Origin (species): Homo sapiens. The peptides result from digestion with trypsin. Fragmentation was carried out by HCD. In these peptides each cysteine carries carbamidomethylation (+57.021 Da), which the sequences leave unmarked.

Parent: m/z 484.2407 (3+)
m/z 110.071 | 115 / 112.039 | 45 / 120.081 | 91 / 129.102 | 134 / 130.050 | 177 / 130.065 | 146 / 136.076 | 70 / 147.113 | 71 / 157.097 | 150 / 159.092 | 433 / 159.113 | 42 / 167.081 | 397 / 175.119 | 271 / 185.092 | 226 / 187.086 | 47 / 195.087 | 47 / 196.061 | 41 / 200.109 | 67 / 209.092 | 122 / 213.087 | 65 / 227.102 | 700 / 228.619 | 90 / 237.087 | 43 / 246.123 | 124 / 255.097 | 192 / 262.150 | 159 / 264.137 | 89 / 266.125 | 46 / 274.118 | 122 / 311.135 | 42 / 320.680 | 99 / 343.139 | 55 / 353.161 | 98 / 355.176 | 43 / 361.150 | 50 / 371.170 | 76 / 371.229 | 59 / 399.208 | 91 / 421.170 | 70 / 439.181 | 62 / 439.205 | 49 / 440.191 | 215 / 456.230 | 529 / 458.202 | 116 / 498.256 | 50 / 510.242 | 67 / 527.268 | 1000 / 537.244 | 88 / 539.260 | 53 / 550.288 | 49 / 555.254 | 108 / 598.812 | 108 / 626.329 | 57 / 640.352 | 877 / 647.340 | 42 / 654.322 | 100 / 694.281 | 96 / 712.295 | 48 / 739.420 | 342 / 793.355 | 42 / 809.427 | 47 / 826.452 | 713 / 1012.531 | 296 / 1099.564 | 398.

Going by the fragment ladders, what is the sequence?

The uncharged mass of the precursor at m/z 484.2407 (3+) is 1449.700 Da.

y series read C-terminus first; origin at water plus a proton (19.018):
y1 175.119: +156.101 = R
y2 262.150: +87.031 = S
y3 399.208: +137.058 = H
y4 456.230: +57.022 = G
y5 527.268: +71.038 = A
y6 640.352: +113.084 = L/I
y7 739.420: +99.068 = V
y8 826.452: +87.032 = S
y9 1012.531: +186.079 = W
y10 1099.564: +87.033 = S
Remaining mass between the last y ion and MH+: 351.14 = a stretch that the mass alone does not identify

b fragments, read from the N-terminus, starting with one proton (1.007):
b 255.097: +254.090 = a stretch that the mass alone does not identify
b 439.181: +184.084 = a gap (could be P + S, in either order)
b 712.295: +273.114 = a gap (could be C(+57.02) + L/I, or S + W, in either order)

The complement of y 1099.564 lies 97.05 from b 255.097: P

Reading, N- to C-terminus: <gap 254.090>PSWSVLAGHSR (unresolved stretches are given as masses). Each L may be isoleucine.

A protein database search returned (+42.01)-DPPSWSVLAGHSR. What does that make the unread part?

- (+42.01)-DP: calculated 254.090, observed 254.090
Calculated mass 1449.700 Da; observed 1449.700 Da.

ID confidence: very high
Assigned peaks:
m/z 175.119: y1 +R
m/z 262.150: y2 +S
m/z 399.208: y3 +H
m/z 200.109: y3++
m/z 456.230: y4 +G
m/z 228.619: y4++
m/z 527.268: y5 +A
m/z 264.137: y5++
m/z 640.352: y6 +L
m/z 320.680: y6++
m/z 739.420: y7 +V
m/z 826.452: y8 +S
m/z 1012.531: y9 +W
m/z 1099.564: y10 +S
m/z 550.288: y10++
m/z 598.812: y11++ +P
m/z 647.340: y12++ +P
m/z 255.097: b2 +(+42.01)-DP
m/z 439.181: b4 +PS
m/z 712.295: b6 +WS
m/z 439.205: y4-NH3
m/z 510.242: y5-NH3
m/z 809.427: y8-NH3
m/z 498.256: y9-NH3++
m/z 237.087: b2-H2O
m/z 421.170: b4-H2O
m/z 694.281: b6-H2O
m/z 793.355: b7-H2O
m/z 130.050: a1
m/z 227.102: a2
m/z 157.097: int PS-CO
m/z 167.081: int PS-H2O
m/z 185.092: int PS
m/z 195.087: int GH
m/z 246.123: int SW-CO
m/z 266.125: int AGH
m/z 274.118: int SW
m/z 343.139: int SWS-H2O
m/z 353.161: int PSW-H2O
m/z 361.150: int SWS
m/z 371.170: int PSW
m/z 371.229: int SVLA
m/z 458.202: int PSWS
m/z 555.254: int PPSWS
m/z 654.322: int PPSWSV
m/z 110.071: imm. H
m/z 159.092: imm. W